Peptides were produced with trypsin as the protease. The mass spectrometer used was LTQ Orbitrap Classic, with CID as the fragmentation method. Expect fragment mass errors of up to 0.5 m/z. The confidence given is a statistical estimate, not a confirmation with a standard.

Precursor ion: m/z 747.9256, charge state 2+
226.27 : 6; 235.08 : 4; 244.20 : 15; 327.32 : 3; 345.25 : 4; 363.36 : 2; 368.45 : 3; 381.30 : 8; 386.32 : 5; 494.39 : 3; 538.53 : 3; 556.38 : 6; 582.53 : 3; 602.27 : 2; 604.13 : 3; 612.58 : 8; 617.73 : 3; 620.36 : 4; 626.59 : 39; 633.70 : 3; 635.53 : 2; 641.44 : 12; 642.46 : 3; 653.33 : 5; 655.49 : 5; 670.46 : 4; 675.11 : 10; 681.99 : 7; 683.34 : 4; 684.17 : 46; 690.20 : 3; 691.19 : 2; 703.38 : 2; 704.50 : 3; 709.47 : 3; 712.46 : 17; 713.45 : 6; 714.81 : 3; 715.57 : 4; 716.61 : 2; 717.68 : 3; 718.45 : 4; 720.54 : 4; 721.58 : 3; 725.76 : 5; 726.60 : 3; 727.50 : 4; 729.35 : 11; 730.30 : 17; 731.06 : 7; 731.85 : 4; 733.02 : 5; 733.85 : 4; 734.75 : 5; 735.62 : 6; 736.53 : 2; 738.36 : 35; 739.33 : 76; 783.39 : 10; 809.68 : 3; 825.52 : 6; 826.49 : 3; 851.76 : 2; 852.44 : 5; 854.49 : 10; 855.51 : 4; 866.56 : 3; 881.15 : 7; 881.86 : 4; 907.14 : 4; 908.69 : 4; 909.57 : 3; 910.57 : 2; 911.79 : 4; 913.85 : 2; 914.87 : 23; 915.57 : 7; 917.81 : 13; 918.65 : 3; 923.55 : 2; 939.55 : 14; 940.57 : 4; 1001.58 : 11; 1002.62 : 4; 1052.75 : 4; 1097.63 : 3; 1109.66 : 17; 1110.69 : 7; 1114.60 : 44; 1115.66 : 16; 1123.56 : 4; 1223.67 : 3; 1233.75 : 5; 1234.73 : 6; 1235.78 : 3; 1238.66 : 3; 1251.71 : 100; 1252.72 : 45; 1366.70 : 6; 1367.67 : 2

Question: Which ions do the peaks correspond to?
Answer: y2 +PK at 244.20, y3 +H at 381.30, y4 +L at 494.39, y5 +F at 641.44, y6 +A at 712.46, y7 +I at 825.52, y8 +N at 939.55, y10 +GL at 1109.66, y11 +E at 1238.66, y13 +GA at 1366.70, y13(2+) at 684.17, b4 at 386.32, b6 +GL at 556.38, b7 +N at 670.46, b8 +I at 783.39, b9 +A at 854.49, b10 +F at 1001.58, b11 +L at 1114.60, b12 +H at 1251.71, b12(2+) at 626.59, y2-H2O at 226.27, b7-NH3 at 653.33, b11-NH3 at 1097.63, b12-H2O at 1233.75, b12-NH3 at 1234.73, a12 at 1223.67, b13(2+) or y13-H2O(2+) at 675.11, precursor-H2O(2+) at 739.33, y6 isotope at 713.45, b9 isotope at 855.51, y8 isotope at 940.57, b10 isotope at 1002.62, y10 isotope at 1110.69, b11 isotope at 1115.66, b12-NH3 isotope at 1235.78, b12 isotope at 1252.72, y13 isotope at 1367.67

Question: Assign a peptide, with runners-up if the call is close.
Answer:
* KGAEGLNIAFLHPK 99%

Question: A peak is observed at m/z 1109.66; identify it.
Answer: m/z 1109.66 is labelled y10, which refers to the last 10 residues (GLNIAFLHPK), charge 1+.

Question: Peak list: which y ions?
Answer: y2, y3, y4, y5, y6, y7, y8, y10, y11 and y13.

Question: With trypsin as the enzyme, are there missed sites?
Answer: The chain stayed uncut after K1, which makes 1.

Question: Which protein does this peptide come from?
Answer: Lactoylglutathione lyase and-like protein (mce, A0A0P0ES94), residues 109 to 122.